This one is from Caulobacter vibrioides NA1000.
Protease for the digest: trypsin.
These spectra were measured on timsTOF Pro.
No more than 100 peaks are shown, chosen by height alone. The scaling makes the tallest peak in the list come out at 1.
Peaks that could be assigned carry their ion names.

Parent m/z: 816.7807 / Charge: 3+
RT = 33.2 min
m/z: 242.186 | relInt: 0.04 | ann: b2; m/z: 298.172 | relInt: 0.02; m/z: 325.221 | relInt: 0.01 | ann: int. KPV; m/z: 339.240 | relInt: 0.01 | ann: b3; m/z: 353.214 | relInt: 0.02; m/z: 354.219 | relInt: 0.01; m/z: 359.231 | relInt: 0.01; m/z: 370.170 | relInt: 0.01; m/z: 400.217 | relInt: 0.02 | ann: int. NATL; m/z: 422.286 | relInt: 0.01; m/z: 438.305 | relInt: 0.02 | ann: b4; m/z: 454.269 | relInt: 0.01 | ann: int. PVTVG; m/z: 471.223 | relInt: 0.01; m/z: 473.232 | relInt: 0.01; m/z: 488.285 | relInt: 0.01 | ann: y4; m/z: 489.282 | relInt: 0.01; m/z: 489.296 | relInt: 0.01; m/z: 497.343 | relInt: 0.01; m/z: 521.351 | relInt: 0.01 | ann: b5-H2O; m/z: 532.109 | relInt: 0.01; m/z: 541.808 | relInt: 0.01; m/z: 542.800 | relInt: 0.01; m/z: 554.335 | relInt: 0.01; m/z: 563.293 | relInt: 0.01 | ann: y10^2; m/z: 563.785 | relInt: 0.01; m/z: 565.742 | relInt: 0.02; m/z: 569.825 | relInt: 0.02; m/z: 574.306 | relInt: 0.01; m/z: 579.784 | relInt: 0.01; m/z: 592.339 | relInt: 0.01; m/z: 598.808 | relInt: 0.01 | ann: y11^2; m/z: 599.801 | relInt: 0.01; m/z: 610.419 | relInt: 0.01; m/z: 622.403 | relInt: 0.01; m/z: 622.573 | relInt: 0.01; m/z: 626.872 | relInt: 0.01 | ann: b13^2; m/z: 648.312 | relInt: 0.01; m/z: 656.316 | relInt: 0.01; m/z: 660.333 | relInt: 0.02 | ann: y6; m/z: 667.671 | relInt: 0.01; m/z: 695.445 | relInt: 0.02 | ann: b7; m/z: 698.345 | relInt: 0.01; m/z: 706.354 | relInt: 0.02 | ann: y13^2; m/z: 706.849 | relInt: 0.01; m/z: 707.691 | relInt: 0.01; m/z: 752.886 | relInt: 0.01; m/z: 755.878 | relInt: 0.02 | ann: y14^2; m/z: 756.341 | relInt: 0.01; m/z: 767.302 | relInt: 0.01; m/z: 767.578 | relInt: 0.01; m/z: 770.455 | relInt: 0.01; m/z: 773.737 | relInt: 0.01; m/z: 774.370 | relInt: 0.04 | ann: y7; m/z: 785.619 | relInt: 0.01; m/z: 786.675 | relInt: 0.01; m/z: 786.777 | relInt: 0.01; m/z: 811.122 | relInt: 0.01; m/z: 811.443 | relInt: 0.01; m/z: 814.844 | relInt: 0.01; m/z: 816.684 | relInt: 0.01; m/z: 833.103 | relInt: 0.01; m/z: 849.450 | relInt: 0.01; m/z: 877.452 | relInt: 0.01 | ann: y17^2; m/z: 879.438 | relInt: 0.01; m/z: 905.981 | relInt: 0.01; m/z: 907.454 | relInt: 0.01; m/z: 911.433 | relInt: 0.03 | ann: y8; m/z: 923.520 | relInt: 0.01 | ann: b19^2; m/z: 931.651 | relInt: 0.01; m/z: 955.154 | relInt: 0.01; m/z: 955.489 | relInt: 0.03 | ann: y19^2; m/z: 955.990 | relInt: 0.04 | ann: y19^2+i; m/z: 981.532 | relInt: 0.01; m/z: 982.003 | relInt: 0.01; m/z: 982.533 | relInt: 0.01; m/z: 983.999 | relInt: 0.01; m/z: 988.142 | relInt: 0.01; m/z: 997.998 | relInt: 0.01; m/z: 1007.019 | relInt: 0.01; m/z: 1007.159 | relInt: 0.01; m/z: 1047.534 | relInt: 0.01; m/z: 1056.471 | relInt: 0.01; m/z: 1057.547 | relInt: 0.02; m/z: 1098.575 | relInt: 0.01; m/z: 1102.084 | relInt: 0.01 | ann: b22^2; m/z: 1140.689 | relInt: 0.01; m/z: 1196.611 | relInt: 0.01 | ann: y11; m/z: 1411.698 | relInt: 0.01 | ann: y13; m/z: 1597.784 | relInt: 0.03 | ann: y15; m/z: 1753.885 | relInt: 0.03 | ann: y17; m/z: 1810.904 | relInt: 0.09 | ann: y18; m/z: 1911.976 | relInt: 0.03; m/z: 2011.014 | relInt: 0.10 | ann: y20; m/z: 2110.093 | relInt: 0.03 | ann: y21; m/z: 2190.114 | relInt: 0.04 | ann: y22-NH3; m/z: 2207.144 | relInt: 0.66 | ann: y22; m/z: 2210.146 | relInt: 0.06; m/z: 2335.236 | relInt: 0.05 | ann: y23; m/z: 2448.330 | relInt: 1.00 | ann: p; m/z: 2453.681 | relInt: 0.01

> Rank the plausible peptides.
{"LKPVTVGGVSVTNATLHNGDEIAR": 0.99}

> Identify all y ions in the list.
y4, y6, y7, y8, y10, y11, y13, y14, y15, y17, y18, y19, y20, y21, y22 and y23.